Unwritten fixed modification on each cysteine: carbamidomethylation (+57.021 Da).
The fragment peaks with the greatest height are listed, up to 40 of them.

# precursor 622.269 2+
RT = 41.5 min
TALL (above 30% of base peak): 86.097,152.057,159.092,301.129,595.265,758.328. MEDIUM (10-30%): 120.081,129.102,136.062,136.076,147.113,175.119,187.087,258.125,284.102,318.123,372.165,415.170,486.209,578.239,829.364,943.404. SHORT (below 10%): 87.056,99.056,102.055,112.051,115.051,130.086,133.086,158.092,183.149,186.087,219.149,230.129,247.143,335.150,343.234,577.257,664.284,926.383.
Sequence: [Carbamyl]-AWNAYPYCR
ID confidence: 99%
PTMs: carbamylation on the N-terminus | Elemental formula: C56H74N16O15S | Calculated mass: 1242.5240 Da | Cleavages seen: 7 of 8 | Observed mass: 1242.523 Da | Stretches of unproven order: P6-Y7
Annotation:
87.06: a1
115.05: b1
136.08: immonium Y
158.09: y1-NH3
159.09: immonium W
175.12: y1
186.09: internal NA
301.13: b2
318.12: y2-NH3
335.15: y2
372.17: internal WNA
415.17: b3
486.21: b4
577.26: y4-H2O
578.24: y4-NH3
595.27: y4
758.33: y5
829.36: y6
926.38: y7-NH3
943.40: y7

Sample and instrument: The biological material was derived from Homo sapiens. Sample conditions: material: lung tissue; clinical group: lung squamous cell carcinoma tumor; method: label-free LC-MS/MS, Q Exactive, basic reversed-phase fractionation; fraction: bRPLC fraction 05. The protease here was trypsin. Fragmentation type: HCD.